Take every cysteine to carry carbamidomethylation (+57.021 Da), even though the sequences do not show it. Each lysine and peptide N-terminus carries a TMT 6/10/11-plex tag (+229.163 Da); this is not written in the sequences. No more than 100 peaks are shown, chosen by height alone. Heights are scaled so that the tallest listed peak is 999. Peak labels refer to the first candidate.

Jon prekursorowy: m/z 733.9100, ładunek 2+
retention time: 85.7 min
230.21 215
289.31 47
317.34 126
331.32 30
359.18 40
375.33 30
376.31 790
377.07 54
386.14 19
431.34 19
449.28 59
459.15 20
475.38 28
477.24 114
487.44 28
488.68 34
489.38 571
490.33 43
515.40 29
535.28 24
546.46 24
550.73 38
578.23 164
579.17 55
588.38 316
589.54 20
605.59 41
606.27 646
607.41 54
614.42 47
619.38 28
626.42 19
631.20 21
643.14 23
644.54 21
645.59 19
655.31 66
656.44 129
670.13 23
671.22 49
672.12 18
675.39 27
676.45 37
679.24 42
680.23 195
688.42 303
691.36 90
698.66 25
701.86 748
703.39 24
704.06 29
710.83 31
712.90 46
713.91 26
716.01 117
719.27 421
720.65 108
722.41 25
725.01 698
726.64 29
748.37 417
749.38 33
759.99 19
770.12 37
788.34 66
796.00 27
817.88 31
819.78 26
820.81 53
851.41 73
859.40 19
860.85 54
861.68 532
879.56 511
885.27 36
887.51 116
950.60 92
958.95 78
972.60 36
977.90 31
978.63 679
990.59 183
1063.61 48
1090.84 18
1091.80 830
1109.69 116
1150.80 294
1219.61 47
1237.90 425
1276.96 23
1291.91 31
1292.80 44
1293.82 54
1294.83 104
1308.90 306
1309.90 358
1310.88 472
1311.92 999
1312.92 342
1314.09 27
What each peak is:
b(7)	1091.80
y(1)	376.31
precursor-H2O++	725.01
b(6)	978.63
b(3)	606.27
y(2)	489.38
y(5)	861.68
b(5)	879.56
b(4)	719.27
y(4)	748.37
y(3)	588.38
y(7)	1150.80
y(6)	990.59
a(3)	578.23
b(1)	317.34
b(2)	477.24
a(4)	691.36
a(2)	449.28
b(3) M+1	607.41
a(7)	1063.61
a(1)	289.31
y(2) M+1	490.33
y(1)-NH3	359.18
y(6)-H2O	972.60
y(4) M+1	749.38
y(3) M+1	589.54
b(2)-H2O	459.15
Proposed peptides:
1. SCELCVIK, 99%
Mods: only the fixed ones; Calculated mass: 1465.8039 Da; Intensity explained: 52%; Backbone bonds with an ion: 7 of 7; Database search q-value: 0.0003; From protein: non-specific serine/threonine protein kinase (PAPYR_4333, A0ABQ8UPF8); Protein positions: 78-85; Neutral mass: 1465.805 Da; Order taken from the database: none

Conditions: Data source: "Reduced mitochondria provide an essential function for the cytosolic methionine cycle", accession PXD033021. Sample species: Paratrimastix pyriformis. Experimental condition: material: cells; tmt channels: differential centrifugation subcellular fractions (LOPIT). The proteins underwent trypsin digestion. For these measurements the instrument was Orbitrap Fusion and fragmentation was done by CID. Fragment tolerance: 0.5 m/z.